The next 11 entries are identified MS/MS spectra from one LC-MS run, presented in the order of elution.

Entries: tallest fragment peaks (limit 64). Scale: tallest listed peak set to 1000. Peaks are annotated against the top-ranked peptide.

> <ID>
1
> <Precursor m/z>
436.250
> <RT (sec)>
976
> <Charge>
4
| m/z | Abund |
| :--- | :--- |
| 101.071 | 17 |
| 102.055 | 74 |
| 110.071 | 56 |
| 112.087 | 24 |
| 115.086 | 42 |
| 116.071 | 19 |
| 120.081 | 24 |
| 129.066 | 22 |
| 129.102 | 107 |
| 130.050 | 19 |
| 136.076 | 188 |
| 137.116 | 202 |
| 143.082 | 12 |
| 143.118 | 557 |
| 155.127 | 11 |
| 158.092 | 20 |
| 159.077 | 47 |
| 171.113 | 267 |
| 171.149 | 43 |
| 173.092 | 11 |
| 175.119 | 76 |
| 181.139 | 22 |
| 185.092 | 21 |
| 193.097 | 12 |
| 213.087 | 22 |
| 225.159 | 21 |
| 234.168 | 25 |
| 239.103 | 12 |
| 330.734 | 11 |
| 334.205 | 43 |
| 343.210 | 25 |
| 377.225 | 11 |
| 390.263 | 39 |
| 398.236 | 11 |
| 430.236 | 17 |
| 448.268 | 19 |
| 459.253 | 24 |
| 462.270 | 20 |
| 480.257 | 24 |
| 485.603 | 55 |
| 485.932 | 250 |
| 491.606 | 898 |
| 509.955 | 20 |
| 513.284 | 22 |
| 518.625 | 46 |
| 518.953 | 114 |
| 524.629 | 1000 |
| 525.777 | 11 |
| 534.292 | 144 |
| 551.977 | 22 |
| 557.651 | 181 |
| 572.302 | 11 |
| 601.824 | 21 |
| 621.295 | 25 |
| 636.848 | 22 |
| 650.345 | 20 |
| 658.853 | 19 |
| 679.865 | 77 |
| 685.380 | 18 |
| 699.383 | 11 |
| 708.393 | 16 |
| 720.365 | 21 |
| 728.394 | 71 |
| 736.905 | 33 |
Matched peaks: 175.12 = y1 +R; 621.30 = y6; 720.37 = y7 +V; 459.25 = y12 3+; 736.91 = y13 2+ +P; 491.61 = y13 3+; 524.63 = y14 3+ +V; 557.65 = y15 3+ +V; 171.11 = b2 +AV; 158.09 = y1-NH3; 572.30 = y10-NH3 2+; 679.87 = y12-NH3 2+; 728.39 = y13-NH3 2+; 143.12 = a2; 185.09 = int(PS); 343.21 = int(RVS); 101.07 = immonium Q; 112.09 = immonium R-NH3
Matches:
#1 AVVPSKRQRVSGNTSR: very strong
Chemical formula: C71H128N28O23 | Measured neutral mass: 1740.971 Da

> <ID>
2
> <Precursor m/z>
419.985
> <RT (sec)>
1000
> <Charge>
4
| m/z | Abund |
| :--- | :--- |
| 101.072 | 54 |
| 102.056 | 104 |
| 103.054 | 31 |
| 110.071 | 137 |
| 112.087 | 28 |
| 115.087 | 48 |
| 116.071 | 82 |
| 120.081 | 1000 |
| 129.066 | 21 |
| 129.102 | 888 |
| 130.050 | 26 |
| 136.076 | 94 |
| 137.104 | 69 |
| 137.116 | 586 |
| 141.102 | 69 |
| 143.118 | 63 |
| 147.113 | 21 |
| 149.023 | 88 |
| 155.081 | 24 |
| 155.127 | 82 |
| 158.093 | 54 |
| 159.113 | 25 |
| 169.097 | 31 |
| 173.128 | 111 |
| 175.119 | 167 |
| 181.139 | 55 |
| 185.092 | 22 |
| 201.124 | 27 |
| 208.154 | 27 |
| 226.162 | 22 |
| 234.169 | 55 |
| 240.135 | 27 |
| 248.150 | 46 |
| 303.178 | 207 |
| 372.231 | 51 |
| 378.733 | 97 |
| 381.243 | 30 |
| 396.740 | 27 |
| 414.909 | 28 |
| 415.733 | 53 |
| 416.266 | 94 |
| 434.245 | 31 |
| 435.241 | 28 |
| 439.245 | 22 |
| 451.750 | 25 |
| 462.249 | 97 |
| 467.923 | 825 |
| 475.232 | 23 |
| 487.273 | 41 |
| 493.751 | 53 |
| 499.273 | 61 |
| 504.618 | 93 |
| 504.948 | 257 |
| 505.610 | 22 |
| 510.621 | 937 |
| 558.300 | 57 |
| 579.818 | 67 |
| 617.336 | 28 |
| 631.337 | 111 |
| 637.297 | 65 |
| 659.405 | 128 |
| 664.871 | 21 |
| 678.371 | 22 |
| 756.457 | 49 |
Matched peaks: 175.12 = y1 +R; 303.18 = y3 +GA; 416.27 = y4 +L; 579.82 = y10 2+; 467.92 = y12 3+ +SR; 510.62 = y13 3+ +K; 631.34 = b10 2+; 158.09 = y1-NH3; 558.30 = b9-NH3 2+; 415.73 = precursor-NH3 4+; 101.07 = int(GA-CO); 129.07 = int(GA); 102.06 = immonium E; 112.09 = immonium R-NH3; 120.08 = immonium F
Matches:
#1 FKSRKEREAELGAR: strong
Chemical formula: C71H121N25O22 | Measured neutral mass: 1675.911 Da

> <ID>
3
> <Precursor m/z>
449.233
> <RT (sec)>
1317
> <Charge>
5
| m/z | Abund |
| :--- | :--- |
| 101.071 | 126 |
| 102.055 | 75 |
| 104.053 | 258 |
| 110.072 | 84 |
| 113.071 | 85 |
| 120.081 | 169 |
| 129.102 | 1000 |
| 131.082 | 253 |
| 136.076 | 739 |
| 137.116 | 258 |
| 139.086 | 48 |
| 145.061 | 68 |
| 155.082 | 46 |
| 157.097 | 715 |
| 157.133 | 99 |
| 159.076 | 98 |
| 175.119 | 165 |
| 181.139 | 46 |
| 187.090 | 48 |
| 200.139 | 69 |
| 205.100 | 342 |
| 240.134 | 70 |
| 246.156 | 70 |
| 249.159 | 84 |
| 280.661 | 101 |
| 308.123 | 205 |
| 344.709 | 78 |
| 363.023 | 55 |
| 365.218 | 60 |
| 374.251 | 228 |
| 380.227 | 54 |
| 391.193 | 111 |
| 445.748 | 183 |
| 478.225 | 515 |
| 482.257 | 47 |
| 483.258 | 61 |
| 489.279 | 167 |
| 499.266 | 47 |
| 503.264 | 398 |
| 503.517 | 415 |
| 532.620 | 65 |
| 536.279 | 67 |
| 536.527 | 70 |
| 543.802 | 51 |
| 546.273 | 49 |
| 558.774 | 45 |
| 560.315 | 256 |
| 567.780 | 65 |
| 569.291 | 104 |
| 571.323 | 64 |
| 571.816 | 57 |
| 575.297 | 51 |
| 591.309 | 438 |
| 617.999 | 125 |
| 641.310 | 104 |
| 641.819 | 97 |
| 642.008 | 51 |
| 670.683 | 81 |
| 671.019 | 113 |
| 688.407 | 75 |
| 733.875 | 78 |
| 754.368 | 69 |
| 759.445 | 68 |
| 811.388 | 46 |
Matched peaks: 175.12 = y1 +R; 246.16 = y2 +A; 374.25 = y3 +K; 489.28 = y4 +D; 560.32 = y5 +A; 280.66 = y5 2+; 688.41 = y6 +K; 344.71 = y6 2+; 759.45 = y7 +A; 380.23 = y7 2+; 445.75 = y8 2+ +M; 503.26 = y9 2+ +D; 567.78 = y10 2+ +E; 641.31 = y11 2+ +F; 733.88 = y13 2+ +GK; 575.30 = y15 3+ +EK; 618.00 = y16 3+ +K; 670.68 = y18 3+ +SA; 558.77 = y10-H2O 2+; 205.10 = a2; 102.06 = immonium E; 104.05 = immonium M; 120.08 = immonium F; 671.02 = y18 3+ 13C
Matches:
#1 TMSAKEKGKFEDMAKADKAR: very strong
Chemical formula: C94H160N28O31S2 | Measured neutral mass: 2241.129 Da

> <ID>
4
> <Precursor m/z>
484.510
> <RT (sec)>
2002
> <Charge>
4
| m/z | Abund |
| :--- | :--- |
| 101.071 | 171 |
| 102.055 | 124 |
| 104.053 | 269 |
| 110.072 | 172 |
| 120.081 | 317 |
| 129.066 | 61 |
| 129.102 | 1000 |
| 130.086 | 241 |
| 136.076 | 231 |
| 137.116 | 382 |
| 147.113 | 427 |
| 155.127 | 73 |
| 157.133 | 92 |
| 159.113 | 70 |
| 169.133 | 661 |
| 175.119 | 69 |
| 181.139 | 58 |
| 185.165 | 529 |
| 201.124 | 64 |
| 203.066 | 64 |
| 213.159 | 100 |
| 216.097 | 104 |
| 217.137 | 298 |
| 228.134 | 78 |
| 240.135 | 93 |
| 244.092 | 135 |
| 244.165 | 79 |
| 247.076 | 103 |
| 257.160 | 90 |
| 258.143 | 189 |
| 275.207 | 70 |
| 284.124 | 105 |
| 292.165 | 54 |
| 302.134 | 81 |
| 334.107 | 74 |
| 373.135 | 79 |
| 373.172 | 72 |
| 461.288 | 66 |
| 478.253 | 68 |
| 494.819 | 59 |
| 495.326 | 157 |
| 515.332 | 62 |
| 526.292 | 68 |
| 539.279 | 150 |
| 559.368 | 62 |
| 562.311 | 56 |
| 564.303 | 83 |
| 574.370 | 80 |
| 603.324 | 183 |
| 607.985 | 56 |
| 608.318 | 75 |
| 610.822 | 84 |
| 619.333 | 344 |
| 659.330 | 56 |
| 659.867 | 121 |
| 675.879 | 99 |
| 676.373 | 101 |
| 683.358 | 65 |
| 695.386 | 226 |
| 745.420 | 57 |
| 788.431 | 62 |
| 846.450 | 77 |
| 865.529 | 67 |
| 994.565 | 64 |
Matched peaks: 147.11 = y1 +K; 539.28 = y11 2+; 603.32 = y12 2+ +K; 659.87 = y13 2+ +L; 695.39 = y14 2+ +A; 788.43 = y16 2+ +SV; 564.30 = y17 3+ +D; 607.99 = y18 3+ +M; 129.10 = y1-H2O; 130.09 = y1-NH3; 257.16 = y2-H2O; 258.14 = y2-NH3; 478.25 = b10-NH3 2+; 217.14 = a2; 216.10 = int(GSA); 284.12 = int(DSV-H2O); 302.13 = int(DSV); 334.11 = int(MDS); 373.17 = int(DSVA); 101.07 = immonium Q; 104.05 = immonium M; 608.32 = y18 3+ 13C
Matches:
#1 LMDSVALKGGRGSASMVQK: strong
Chemical formula: C80H143N25O26S2 | Measured neutral mass: 1934.011 Da

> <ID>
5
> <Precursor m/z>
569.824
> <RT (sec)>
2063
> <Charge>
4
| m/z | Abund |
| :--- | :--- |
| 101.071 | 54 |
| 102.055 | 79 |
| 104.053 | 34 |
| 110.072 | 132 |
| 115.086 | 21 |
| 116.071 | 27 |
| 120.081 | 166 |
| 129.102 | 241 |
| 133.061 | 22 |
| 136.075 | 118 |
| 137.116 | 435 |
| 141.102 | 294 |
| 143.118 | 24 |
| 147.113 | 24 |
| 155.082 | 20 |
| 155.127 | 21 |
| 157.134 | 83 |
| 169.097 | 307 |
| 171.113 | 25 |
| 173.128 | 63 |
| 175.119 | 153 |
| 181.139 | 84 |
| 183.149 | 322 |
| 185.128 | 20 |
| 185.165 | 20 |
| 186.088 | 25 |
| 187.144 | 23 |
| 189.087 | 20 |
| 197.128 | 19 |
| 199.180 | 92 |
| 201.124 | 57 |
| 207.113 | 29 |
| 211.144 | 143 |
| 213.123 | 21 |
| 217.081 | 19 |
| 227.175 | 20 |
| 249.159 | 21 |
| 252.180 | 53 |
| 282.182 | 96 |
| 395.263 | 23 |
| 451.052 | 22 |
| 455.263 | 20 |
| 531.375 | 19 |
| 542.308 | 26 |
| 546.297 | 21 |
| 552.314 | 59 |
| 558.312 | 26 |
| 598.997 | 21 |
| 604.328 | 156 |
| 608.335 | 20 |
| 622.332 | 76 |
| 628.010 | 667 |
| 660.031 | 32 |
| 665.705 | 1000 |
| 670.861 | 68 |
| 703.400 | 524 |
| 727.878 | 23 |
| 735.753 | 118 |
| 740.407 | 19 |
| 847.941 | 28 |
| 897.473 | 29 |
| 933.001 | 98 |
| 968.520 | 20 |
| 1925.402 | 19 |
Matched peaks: 175.12 = y1 +R; 558.31 = y9 2+; 622.33 = y10 2+ +Q; 670.86 = y11 2+ +P; 727.88 = y12 2+ +N; 604.33 = y15 3+ +VTR; 628.01 = y16 3+ +A; 665.71 = y17 3+ +I; 703.40 = y18 3+ +I; 735.75 = y19 3+ +P; 169.10 = b2 +AP; 282.18 = b3 +I; 395.26 = b4 +I; 847.94 = y14-NH3 2+; 897.47 = y15-NH3 2+; 933.00 = y16-NH3 2+; 141.10 = a2; 143.12 = int(AV-CO); 157.13 = int(IA-CO); 171.11 = int(AV); 173.13 = int(VT-CO); 183.15 = int(PI-CO); 185.13 = int(IA); 199.18 = int(II-CO); 201.12 = int(VT); 211.14 = int(PI); 227.18 = int(II); 101.07 = immonium Q; 110.07 = immonium H; 136.08 = immonium Y
Matches:
#1 APIIAVTRNPQTARQAHLYR: very strong
Chemical formula: C100H166N34O27 | Measured neutral mass: 2275.267 Da

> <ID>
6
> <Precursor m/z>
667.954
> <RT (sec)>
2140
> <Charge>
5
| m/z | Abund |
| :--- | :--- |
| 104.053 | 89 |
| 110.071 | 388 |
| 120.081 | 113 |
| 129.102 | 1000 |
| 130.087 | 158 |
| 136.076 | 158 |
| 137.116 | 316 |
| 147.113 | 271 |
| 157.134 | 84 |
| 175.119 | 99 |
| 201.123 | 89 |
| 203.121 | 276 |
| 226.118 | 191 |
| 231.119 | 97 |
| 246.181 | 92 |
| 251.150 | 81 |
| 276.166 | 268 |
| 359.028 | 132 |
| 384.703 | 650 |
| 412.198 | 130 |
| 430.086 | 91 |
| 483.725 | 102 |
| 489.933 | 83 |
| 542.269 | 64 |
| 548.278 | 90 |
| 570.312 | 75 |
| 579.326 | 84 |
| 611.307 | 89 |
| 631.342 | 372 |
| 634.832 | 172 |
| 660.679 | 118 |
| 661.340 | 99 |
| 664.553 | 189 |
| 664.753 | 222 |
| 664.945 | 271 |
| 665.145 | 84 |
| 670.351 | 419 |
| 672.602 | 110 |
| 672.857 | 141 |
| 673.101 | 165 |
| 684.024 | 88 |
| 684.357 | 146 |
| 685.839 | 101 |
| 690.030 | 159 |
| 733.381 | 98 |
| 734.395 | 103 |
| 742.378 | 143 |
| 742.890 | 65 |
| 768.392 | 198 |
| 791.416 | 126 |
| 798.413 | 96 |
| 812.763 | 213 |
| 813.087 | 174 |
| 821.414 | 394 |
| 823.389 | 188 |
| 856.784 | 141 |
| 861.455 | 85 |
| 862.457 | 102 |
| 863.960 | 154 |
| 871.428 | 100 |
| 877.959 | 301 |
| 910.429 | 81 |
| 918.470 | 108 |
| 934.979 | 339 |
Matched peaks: 147.11 = y1 +K; 246.18 = y2 +V; 631.34 = y6; 768.39 = y7 +H; 384.70 = y7 2+; 570.31 = y11 2+; 634.83 = y12 2+ +E; 670.35 = y13 2+ +A; 734.40 = y14 2+ +K; 489.93 = y14 3+; 791.42 = y15 2+ +N; 685.84 = b11 2+; 742.38 = b12 2+ +L; 821.41 = b14 2+ +TG; 877.96 = b15 2+ +L; 934.98 = b16 2+ +N; 690.03 = b18 3+ +KA; 856.78 = b23 3+; 129.10 = y1-H2O; 130.09 = y1-NH3; 661.34 = y13-H2O 2+; 733.38 = b12-H2O 2+; 664.55 = precursor-NH3 5+; 110.07 = immonium H; 136.08 = immonium Y; 664.75 = precursor-NH3 5+ 13C
Matches:
#1 TWRLNERHYGGLTGLNKAETAAKHGEAQVK: strong
Chemical formula: C145H231N47O44 | Measured neutral mass: 3334.734 Da

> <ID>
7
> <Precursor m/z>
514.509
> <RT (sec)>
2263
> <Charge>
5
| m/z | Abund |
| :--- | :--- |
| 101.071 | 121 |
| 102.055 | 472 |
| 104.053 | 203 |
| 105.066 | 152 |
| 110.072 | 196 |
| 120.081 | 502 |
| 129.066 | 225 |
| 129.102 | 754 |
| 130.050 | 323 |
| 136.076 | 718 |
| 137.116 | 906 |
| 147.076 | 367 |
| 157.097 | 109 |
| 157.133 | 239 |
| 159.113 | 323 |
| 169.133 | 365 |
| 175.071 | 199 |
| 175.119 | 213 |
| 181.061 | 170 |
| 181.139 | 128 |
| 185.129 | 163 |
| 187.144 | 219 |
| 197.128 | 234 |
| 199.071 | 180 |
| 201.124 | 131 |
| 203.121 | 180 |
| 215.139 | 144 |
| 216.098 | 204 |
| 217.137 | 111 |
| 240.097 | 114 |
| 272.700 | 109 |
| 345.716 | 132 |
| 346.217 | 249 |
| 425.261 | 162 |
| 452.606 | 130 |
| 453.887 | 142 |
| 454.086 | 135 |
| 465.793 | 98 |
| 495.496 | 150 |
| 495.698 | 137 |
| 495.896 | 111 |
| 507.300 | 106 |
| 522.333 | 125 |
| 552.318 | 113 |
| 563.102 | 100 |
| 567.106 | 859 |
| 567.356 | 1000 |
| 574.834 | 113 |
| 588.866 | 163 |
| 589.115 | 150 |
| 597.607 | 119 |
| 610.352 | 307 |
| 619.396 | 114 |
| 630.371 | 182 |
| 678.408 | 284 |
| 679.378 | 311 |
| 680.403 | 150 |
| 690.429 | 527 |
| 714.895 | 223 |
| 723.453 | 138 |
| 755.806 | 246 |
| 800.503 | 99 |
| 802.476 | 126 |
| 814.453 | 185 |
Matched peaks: 175.12 = y1 +R; 272.70 = y4 2+ +LKK; 802.48 = y6 +EE; 465.79 = y7 2+ +K; 522.33 = y8 2+ +L; 630.37 = y10 2+ +SE; 619.40 = y15 3+; 690.43 = y17 3+ +NV; 723.45 = y18 3+ +V; 755.81 = y19 3+ +P; 453.89 = y19 5+; 130.05 = b1 +(+42.01)-S; 199.07 = b2-H2O; 102.06 = a1; 454.09 = y19 5+ 13C
Matches:
#1 (+42.01)-SSSPVNVKKLKVSELKEELKKR: very strong
Chemical formula: C113H202N32O35 | Measured neutral mass: 2567.509 Da

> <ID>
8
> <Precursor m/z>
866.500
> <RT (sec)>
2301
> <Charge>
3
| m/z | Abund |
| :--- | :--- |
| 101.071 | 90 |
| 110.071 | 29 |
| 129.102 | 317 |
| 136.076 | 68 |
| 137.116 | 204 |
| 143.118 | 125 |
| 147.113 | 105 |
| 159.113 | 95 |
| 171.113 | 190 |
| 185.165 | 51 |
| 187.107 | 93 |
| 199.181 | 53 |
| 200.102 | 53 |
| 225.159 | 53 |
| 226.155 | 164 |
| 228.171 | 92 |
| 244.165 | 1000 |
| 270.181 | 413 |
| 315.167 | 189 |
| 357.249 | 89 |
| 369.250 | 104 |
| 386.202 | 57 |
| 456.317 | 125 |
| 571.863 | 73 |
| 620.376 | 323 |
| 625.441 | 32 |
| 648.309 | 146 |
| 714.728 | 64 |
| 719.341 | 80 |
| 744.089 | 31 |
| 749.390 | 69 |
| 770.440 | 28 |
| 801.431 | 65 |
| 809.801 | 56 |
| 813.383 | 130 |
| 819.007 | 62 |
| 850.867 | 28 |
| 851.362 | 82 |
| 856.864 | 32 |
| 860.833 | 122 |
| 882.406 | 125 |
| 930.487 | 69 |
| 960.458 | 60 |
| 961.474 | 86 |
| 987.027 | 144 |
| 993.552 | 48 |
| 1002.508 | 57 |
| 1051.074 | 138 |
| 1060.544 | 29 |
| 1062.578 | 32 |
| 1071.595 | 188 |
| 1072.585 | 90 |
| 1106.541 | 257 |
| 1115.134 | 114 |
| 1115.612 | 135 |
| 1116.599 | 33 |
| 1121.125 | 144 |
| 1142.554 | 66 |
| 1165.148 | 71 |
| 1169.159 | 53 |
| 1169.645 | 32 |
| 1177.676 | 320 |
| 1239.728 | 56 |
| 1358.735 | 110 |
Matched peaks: 147.11 = y1 +K; 244.17 = y2 +P; 357.25 = y3 +L; 456.32 = y4 +V; 961.47 = y9; 1060.54 = y10 +V; 1358.74 = y13 +GKL; 930.49 = y17 2+; 987.03 = y18 2+ +I; 1051.07 = y19 2+ +K; 1115.13 = y20 2+ +K; 809.80 = y22 3+ +VV; 171.11 = b2 +AV; 270.18 = b3 +V; 369.25 = b4 +V; 625.44 = b6 +KK; 1239.73 = b11; 620.38 = b11 2+; 819.01 = b15 2+; 1071.60 = b20 2+; 1121.13 = b21 2+ +V; 1177.68 = b22 2+ +L; 129.10 = y1-H2O; 226.16 = y2-H2O; 1062.58 = b20-H2O 2+; 1169.16 = b22-NH3 2+; 143.12 = a2; 860.83 = precursor-NH3 3+; 228.17 = int(VK)
Matches:
#1 AVVVKKIETRDGKLVSESSDVLPK: very strong
Chemical formula: C114H201N31O37 | Measured neutral mass: 2596.478 Da
Likely co-fragmented peptide: SVQAPSYGARPVSSAASVYAGAGGSGSR [z=3] - 187.11 = b2; 315.17 = b3; 386.20 = b4; 648.31 = y8; 719.34 = y9; 882.41 = y10

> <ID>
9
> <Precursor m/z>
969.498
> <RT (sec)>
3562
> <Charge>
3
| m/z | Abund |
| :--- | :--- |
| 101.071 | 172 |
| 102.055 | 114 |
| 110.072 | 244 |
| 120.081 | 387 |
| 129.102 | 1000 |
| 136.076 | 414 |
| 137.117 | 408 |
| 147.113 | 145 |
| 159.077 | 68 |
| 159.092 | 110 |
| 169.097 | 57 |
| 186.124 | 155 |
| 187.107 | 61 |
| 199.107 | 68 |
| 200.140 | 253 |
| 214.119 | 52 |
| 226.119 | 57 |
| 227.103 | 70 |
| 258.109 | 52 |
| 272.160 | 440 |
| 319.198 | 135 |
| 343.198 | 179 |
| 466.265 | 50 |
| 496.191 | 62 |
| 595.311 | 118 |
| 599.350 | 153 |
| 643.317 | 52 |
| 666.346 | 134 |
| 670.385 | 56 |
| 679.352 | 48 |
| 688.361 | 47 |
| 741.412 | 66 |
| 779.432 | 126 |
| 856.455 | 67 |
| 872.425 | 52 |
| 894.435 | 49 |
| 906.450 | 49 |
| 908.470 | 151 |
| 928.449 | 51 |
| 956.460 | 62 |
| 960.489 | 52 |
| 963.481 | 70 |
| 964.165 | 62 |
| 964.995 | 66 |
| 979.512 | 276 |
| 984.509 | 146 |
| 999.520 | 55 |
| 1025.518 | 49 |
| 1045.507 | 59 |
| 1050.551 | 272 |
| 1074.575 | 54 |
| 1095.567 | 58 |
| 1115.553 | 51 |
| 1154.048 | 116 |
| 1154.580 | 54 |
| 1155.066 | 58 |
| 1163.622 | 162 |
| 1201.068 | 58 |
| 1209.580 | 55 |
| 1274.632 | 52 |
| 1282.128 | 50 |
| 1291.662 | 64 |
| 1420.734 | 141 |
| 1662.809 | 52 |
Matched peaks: 147.11 = y1 +K; 319.20 = y3 +TA; 466.27 = y4 +F; 595.31 = y5 +E; 666.35 = y6 +A; 779.43 = y7 +L; 908.47 = y8 +E; 979.51 = y9 +A; 1050.55 = y10 +A; 1163.62 = y11 +L; 1420.73 = y13 +EQ; 1025.52 = y18 2+; 1282.13 = y23 2+; 159.08 = b2 +SA; 272.16 = b3 +I; 343.20 = b4 +A; 599.35 = b6 +KQ; 670.39 = b7 +A; 856.46 = b9 +AD; 984.51 = b10 +Q; 1115.55 = b11 +M; 679.35 = b13 2+ +KN; 999.52 = b19 2+; 129.10 = y1-H2O; 200.14 = y2-H2O; 1209.58 = y22-NH3 2+; 963.48 = precursor-NH3 3+; 258.11 = int(QE); 101.07 = immonium Q; 102.06 = immonium E; 120.08 = immonium F
Matches:
#1 SAIAKQAADQMKNQEQLAAELAEFTAK via the M+1 peak: strong
Chemical formula: C124H205N35O43S | Measured neutral mass: 2905.472 Da (M+1 peak)

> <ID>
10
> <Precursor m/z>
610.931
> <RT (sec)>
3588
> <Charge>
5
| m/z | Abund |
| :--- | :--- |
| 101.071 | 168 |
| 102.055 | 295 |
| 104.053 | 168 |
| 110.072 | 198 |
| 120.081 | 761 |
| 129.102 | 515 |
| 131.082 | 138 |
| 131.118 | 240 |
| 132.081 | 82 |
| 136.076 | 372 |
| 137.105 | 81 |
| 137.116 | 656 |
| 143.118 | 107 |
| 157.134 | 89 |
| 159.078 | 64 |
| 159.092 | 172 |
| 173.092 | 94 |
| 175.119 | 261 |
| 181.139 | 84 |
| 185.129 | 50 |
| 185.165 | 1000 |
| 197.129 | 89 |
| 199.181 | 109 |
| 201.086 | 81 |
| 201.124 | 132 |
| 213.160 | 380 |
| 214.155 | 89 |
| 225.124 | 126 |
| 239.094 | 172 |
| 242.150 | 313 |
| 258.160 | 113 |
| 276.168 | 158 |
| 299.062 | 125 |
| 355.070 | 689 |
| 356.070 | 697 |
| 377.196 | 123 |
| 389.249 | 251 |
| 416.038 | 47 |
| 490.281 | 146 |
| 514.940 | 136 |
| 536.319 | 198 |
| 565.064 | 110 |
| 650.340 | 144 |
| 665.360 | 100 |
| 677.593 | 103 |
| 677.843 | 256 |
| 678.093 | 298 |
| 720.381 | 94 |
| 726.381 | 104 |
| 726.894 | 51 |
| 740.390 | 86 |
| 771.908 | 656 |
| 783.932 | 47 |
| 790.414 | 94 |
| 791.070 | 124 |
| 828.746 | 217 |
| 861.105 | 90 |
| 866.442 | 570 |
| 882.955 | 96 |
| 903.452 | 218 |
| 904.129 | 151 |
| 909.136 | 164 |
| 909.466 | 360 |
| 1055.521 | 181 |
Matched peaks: 175.12 = y1 +R; 377.20 = y3 +AM; 490.28 = y4 +L; 771.91 = y12 2+; 514.94 = y12 3+; 790.41 = y20 3+; 828.75 = y21 3+ +D; 866.44 = y22 3+ +I; 909.14 = y23 3+ +Q; 213.16 = b2 +IV; 185.17 = a2; 101.07 = immonium Q; 102.06 = immonium E; 104.05 = immonium M; 120.08 = immonium F; 136.08 = immonium Y; 909.47 = y23 3+ 13C
Matches:
#1 IVLQIDNARLAADDFRVKYETELAMR: strong
Chemical formula: C134H220N38O41S | Measured neutral mass: 3049.619 Da

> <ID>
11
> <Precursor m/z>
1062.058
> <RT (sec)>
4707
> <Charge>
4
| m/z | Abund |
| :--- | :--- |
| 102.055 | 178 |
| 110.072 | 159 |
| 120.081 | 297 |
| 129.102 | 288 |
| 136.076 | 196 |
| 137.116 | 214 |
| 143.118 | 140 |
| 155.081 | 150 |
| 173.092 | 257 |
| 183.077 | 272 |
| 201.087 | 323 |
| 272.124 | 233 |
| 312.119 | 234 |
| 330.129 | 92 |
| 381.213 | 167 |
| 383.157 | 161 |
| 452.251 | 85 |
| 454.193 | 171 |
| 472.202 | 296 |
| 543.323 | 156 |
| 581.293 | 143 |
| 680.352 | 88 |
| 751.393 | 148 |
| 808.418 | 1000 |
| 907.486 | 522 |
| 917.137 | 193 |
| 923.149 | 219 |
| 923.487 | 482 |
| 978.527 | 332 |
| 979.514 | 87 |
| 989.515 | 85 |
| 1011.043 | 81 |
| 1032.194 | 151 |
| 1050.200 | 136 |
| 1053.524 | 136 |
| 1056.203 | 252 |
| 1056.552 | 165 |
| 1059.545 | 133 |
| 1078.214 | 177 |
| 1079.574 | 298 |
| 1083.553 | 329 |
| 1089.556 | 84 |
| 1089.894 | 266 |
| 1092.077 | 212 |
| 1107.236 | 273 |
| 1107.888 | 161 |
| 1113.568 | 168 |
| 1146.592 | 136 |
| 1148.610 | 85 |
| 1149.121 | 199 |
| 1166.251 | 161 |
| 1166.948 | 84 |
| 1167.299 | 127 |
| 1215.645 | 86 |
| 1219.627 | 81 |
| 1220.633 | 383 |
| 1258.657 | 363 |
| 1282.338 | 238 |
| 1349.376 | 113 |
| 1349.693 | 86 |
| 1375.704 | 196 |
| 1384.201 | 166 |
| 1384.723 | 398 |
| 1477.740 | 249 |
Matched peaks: 381.21 = y3 +SFK; 452.25 = y4 +A; 581.29 = y5 +E; 680.35 = y6 +V; 751.39 = y7 +A; 808.42 = y8 +G; 907.49 = y9 +V; 978.53 = y10 +A; 1079.57 = y11 +T; 1477.74 = y15; 1220.63 = y33 3+; 979.51 = y36 4+ +AAI; 201.09 = b2 +EA; 330.13 = b3 +E; 472.20 = b5 +AA; 1092.08 = b18 2+; 1384.20 = b24 2+; 923.15 = b24 3+; 1032.19 = b27 3+ +PTE; 1089.56 = b29 3+ +AT; 129.10 = y1-H2O; 183.08 = b2-H2O; 312.12 = b3-H2O; 383.16 = b4-H2O; 454.19 = b5-H2O; 1083.55 = b18-NH3 2+; 1375.70 = b24-NH3 2+; 102.06 = a1; 173.09 = a2; 272.12 = int(AEA); 110.07 = immonium H; 120.08 = immonium F; 136.08 = immonium Y; 923.49 = b24 3+ 13C; 1089.89 = b29 3+ 13C
Matches:
#1 EAEAAIYHLQLFEELRRLAPITSDPTEATAVGAVEASFK via the M+1 peak: strong
Chemical formula: C190H299N49O61 | Measured neutral mass: 4244.203 Da (M+1 peak)

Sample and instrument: The biological material was derived from Homo sapiens. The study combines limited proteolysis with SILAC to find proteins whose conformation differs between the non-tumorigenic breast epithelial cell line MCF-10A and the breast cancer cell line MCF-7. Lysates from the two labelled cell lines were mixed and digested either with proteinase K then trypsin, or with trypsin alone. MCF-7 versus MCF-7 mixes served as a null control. Experimental condition: strain: MCF-7; material: cell lysate; method: SILAC, Q Exactive; silac pair: MCF-7 vs MCF-7 control. Proteolytic enzyme: trypsin. Ions fragmented via HCD.